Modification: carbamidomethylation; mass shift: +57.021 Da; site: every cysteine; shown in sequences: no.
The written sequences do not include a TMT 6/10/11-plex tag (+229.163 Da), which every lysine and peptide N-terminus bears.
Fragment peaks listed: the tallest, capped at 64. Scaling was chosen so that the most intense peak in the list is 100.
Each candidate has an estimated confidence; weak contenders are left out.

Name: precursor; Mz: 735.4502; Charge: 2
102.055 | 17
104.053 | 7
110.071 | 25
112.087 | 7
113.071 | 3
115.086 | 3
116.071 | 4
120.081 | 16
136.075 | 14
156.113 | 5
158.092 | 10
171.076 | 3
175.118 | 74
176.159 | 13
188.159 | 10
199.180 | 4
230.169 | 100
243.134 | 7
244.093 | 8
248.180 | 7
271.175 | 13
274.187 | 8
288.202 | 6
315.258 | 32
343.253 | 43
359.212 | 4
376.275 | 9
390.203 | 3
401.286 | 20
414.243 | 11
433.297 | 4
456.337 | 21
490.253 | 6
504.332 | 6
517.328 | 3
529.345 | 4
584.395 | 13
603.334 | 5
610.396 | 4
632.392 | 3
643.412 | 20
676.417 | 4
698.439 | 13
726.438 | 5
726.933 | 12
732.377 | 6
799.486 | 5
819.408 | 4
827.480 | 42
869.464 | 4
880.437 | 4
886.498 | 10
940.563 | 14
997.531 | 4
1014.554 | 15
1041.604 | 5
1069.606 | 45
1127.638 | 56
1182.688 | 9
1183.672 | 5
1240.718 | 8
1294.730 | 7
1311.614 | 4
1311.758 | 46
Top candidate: ILQNEIEILR
Estimated confidence: secure
Close rivals: none
Mods: only the fixed ones
Formula: C63[13C]4H117N16[15N]O19
Share of listed intensity explained: 70%
Labelled peaks:
immonium E	102.055
immonium R-NH3	112.087
y1-NH3+	158.092
y1+	175.118
intact tag	230.169
internal EI	243.134
internal NE	244.093
y2-NH3+	271.175
y2+	288.202
a1+	315.258
b1+	343.253
y3+	401.286
b2+	456.337
b3+	584.395
y5+	643.412
b4+	698.439
p-H2O++	726.438
p-NH3++	726.933
a5+	799.486
b5+	827.480
y7-NH3+	869.464
y7+	886.498
b6+	940.563
y8-NH3+	997.531
y8+	1014.554
a7+	1041.604
b7+	1069.606
y9+	1127.638
b8+	1182.688

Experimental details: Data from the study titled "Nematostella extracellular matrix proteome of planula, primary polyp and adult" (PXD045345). Derived from Nematostella vectensis. Enzyme: trypsin. The data come from Q Exactive.